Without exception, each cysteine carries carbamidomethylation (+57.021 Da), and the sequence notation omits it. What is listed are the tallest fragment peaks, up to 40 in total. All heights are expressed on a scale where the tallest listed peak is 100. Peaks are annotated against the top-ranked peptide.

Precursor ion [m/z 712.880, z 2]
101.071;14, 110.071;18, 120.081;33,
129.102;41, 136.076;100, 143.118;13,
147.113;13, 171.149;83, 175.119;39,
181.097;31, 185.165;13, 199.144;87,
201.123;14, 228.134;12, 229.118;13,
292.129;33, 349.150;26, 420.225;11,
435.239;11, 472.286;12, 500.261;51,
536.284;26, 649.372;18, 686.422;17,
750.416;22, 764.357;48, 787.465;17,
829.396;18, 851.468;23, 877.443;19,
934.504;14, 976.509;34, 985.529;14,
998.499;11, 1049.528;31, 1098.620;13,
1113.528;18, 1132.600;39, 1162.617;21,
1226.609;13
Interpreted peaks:
m/z 171.149: a2
m/z 175.119: y1
m/z 199.144: b2
m/z 435.239: y3
m/z 472.286: y4-CH4SO
m/z 536.284: y4
m/z 649.372: y5
m/z 686.422: y6-CH4SO
m/z 750.416: y6
m/z 787.465: y7-CH4SO
m/z 851.468: y7
m/z 934.504: y8-CH4SO
m/z 998.499: y8
m/z 1049.528: y9-CH4SO
m/z 1113.528: y9
m/z 1162.617: y10-CH4SO
m/z 1226.609: y10
Call: VVLDM(ox)TTLTIM(ox)R
Conf.: 99%
Mods: oxidation on M5 and oxidation on M11
Elemental formula: C60H109N15O20S2
Monoisotopic mass: 1423.7415 Da
Share of listed intensity explained: 43%
Cleavages seen: 9 of 11
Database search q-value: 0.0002
Measured neutral mass: 1423.745 Da
Residues the ladder does not order: I10-M11

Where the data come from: The sample comes from Nicotiana benthamiana. Conditions of this sample: material: leaf GFP affinity capture eluate; extract: GFP-Trap pull-down, in-gel trypsin digest. For digestion, trypsin was used. For these measurements the instrument was Q Exactive.